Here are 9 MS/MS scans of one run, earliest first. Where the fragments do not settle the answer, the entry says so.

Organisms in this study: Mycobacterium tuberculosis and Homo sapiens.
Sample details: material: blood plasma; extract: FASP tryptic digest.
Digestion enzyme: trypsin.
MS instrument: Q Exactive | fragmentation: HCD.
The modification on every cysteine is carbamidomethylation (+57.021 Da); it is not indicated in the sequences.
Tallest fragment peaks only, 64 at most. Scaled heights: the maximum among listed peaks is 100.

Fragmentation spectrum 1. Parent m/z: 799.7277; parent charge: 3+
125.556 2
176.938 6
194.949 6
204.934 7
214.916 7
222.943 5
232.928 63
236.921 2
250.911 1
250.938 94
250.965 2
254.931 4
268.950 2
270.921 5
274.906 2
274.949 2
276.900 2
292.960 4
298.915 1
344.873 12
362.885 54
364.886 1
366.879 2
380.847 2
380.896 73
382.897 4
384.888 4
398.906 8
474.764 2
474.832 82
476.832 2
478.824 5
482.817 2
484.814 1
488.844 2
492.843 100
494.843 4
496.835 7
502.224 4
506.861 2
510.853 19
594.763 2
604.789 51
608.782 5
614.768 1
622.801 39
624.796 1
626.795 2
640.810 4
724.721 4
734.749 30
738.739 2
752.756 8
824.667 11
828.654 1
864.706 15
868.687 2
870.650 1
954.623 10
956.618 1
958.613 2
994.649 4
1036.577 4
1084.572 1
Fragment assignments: no ion series assigned
Candidate sequences: no peptide assigned

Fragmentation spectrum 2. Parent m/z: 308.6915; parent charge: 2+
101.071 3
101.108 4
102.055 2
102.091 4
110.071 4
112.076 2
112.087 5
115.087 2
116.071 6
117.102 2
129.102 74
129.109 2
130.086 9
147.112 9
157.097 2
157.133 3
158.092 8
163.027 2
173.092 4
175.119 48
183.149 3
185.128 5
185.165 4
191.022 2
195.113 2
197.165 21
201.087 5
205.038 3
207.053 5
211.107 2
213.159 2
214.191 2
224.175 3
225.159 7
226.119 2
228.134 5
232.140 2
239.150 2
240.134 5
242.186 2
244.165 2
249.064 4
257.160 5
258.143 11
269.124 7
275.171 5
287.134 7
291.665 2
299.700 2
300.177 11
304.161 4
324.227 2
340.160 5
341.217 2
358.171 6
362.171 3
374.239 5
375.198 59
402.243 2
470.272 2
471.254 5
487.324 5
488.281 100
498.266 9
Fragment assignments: no ion series assigned
Candidate sequences: unknown

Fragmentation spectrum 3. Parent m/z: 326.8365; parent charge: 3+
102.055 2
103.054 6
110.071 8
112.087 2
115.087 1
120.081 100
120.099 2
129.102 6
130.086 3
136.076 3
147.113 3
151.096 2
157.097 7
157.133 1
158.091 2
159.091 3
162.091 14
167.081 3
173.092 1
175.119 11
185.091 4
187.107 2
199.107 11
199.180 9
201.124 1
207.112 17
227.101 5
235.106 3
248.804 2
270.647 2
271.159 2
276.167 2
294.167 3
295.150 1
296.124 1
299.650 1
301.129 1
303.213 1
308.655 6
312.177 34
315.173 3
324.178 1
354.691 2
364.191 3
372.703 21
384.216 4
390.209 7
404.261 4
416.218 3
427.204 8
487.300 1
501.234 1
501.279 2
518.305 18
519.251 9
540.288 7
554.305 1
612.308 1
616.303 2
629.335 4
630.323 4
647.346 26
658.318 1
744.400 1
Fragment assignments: y1 at 147.113 | y2 at 303.213 | y3 at 404.261 | y4 at 518.305 | y5 at 647.346 | y5(2+) at 324.178 | y6 at 744.400 | y6(2+) at 372.703 | y6(3+) at 248.804 | y7(2+) at 416.218 | b2 at 235.106 | y1-H2O at 129.102 | y1-NH3 at 130.086 | y4-NH3 at 501.279 | y5-H2O at 629.335 | y5-NH3 at 630.323 | y5-H2O(2+) at 315.173 | y6-NH3(2+) at 364.191 | a2 at 207.112 | internal SP-CO at 157.097 | internal SP-H2O at 167.081 | internal SP at 185.091 | internal PE-CO at 199.107 | internal PE at 227.101 | immonium E at 102.055 | immonium R-NH3 at 112.087 | immonium F at 120.081
Candidate sequences: {"FSPENTRK": "99%"}

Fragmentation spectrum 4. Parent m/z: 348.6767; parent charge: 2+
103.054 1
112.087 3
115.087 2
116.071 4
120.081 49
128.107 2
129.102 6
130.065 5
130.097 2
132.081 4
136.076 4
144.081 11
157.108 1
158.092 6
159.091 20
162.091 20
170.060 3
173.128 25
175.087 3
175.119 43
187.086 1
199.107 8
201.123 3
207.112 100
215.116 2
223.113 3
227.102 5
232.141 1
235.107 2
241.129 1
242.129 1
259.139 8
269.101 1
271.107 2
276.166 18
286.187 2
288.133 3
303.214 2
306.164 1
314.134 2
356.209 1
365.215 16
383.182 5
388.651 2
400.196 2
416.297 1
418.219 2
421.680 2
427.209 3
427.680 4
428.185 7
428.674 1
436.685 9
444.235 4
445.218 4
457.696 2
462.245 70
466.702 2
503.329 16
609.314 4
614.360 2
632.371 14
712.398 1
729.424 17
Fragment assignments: no ion series assigned
Candidate sequences: unknown

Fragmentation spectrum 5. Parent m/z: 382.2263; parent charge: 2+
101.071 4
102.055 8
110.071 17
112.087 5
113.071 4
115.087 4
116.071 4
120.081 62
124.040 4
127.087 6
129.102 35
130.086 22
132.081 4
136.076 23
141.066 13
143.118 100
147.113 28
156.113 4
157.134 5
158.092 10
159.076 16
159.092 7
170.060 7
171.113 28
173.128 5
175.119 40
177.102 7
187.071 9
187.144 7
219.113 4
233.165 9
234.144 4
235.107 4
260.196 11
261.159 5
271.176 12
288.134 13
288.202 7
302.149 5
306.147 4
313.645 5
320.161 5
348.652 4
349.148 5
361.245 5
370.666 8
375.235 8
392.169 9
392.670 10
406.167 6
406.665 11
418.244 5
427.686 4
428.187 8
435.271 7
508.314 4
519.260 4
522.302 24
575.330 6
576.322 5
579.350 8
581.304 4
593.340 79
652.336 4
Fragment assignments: y1 at 175.119 | y2 at 288.202 | y3 at 435.271 | y4 at 522.302 | y5 at 593.340 | b2 at 171.113 | y1-NH3 at 158.092 | y2-NH3 at 271.176 | y3-NH3 at 418.244 | y5-H2O at 575.330 | a2 at 143.118 | internal AS-H2O at 141.066 | internal AS at 159.076 | internal FL-CO at 233.165 | internal SF at 235.107 | internal FL at 261.159 | internal ASF-H2O at 288.134 | internal ASF at 306.147 | immonium R-NH3 at 112.087 | immonium F at 120.081
Candidate sequences: {"AVASFLR": "90%"}

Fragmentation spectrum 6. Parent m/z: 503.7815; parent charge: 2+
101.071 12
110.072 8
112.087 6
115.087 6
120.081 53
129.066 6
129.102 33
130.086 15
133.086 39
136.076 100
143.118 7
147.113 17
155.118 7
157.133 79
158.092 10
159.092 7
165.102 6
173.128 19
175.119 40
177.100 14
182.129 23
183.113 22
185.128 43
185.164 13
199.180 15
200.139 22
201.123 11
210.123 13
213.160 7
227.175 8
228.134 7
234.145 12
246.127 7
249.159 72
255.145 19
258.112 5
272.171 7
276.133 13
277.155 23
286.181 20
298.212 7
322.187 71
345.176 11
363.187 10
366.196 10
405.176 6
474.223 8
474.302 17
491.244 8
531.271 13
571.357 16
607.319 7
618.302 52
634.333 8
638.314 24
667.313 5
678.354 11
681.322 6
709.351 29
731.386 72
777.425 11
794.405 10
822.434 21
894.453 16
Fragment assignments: y1 at 147.113 | y2 at 234.145 | y3 at 363.187 | y4 at 491.244 | y4(2+) at 246.127 | y5 at 638.314 | y6 at 709.351 | y7 at 822.434 | b2 at 185.128 | b3 at 298.212 | y1-H2O at 129.102 | y1-NH3 at 130.086 | y3-H2O at 345.176 | y4-NH3 at 474.223 | a2 at 157.133 | internal FQE at 405.176 | immonium Q at 101.071 | immonium F at 120.081
Candidate sequences: {"ALLAFQESK": "99%"}

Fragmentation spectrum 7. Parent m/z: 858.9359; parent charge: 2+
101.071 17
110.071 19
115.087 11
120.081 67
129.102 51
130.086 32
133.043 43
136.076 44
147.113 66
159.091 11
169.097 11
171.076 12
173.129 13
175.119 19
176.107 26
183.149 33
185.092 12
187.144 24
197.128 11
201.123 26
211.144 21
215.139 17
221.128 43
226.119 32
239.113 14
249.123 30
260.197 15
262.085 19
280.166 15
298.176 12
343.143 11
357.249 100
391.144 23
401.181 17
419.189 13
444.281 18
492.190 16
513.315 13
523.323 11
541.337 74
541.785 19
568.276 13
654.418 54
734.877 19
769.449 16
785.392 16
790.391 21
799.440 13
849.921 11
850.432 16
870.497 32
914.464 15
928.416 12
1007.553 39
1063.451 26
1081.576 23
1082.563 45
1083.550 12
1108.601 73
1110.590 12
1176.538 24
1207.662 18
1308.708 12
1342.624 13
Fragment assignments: y1 at 147.113 | y2 at 260.197 | y3 at 357.249 | y4 at 444.281 | y5 at 541.337 | y6 at 654.418 | y7 at 769.449 | y8 at 870.497 | y9 at 1007.553 | y10 at 1108.601 | y11 at 1207.662 | y12 at 1308.708 | y13(2+) at 734.877 | y14(2+) at 785.392 | b2 at 249.123 | b9 at 1063.451 | b10 at 1176.538 | y1-H2O at 129.102 | y1-NH3 at 130.086 | y5-H2O at 523.323 | b3-H2O at 391.144 | b4-H2O at 492.190 | b12-H2O at 1342.624 | a2 at 221.128 | precursor-H2O(2+) at 849.921 | precursor-NH3(2+) at 850.432 | internal TV-CO at 173.129 | internal LP-CO at 183.149 | internal PS at 185.092 | internal TV at 201.123 | internal LP at 211.144 | internal TH at 239.113 | internal TC at 262.085 | internal LPS-H2O at 280.166 | internal LPS at 298.176 | immonium H at 110.071 | immonium F at 120.081 | immonium C(cam) at 133.043
Candidate sequences: {"FTCTVTHTDLPSPLK": "99%"}

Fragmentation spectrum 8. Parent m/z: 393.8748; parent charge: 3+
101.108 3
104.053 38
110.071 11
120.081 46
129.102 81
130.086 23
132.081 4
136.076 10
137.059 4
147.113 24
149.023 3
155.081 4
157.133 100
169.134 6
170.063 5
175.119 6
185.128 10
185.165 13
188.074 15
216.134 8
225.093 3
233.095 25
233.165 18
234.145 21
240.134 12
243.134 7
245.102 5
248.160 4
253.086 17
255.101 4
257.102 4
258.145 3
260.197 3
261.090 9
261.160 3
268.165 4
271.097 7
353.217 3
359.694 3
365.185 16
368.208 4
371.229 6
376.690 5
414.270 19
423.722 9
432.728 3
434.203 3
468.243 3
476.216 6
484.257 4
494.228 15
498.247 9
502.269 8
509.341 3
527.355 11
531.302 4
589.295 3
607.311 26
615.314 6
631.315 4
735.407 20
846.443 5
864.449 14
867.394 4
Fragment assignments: y1 at 147.113 | y2 at 234.145 | y3 at 365.185 | y4 at 494.228 | y5 at 607.311 | y6 at 735.407 | y6(2+) at 368.208 | y7 at 864.449 | y7(2+) at 432.728 | y8(2+) at 498.247 | b2 at 185.128 | y1-H2O at 129.102 | y1-NH3 at 130.086 | y2-H2O at 216.134 | y4-H2O at 476.216 | y5-H2O at 589.295 | y6-NH3(2+) at 359.694 | y7-H2O at 846.443 | y7-H2O(2+) at 423.722 | a2 at 157.133 | internal ME-CO at 233.095 | internal EK-H2O at 240.134 | internal LE at 243.134 | internal EK at 258.145 | internal ME at 261.090 | internal EKL-H2O at 353.217 | internal EKL at 371.229 | internal IMEK at 502.269 | immonium K at 101.108 | immonium M at 104.053
Candidate sequences: {"AIMEKLEMSK": "99%"}

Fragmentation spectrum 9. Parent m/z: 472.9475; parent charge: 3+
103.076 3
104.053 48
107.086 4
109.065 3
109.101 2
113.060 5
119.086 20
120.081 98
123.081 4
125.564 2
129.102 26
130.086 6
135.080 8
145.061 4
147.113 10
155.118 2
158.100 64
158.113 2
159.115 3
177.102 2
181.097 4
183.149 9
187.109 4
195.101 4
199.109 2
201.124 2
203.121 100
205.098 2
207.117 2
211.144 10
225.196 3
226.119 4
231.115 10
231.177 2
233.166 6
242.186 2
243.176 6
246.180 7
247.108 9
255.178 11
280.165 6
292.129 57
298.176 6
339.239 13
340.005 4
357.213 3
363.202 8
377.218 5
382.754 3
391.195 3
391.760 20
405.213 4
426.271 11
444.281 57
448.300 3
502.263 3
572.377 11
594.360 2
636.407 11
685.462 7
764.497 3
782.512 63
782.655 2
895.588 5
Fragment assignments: y1 at 147.113 | y2 at 246.180 | y4 at 444.281 | y5 at 572.377 | y6 at 685.462 | y7 at 782.512 | y7(2+) at 391.760 | y8 at 895.588 | y8(2+) at 448.300 | b2 at 231.115 | y1-H2O at 129.102 | y1-NH3 at 130.086 | y4-H2O at 426.271 | y7-H2O at 764.497 | y7-H2O(2+) at 382.754 | a2 at 203.121 | internal SG at 145.061 | internal GF-CO at 177.102 | internal PT-H2O at 181.097 | internal IP-CO at 183.149 | internal VS at 187.109 | internal PT at 199.109 | internal TV at 201.124 | internal GF at 205.098 | internal IP at 211.144 | internal LK at 242.186 | internal PTV-H2O at 280.165 | internal SGF at 292.129 | internal PTV at 298.176 | internal PLK at 339.239 | internal VSGF at 391.195 | internal SGFI at 405.213 | internal PLKPTV at 636.407 | immonium M at 104.053 | immonium F at 120.081
Candidate sequences: {"MVSGFIPLKPTVK": "99%"}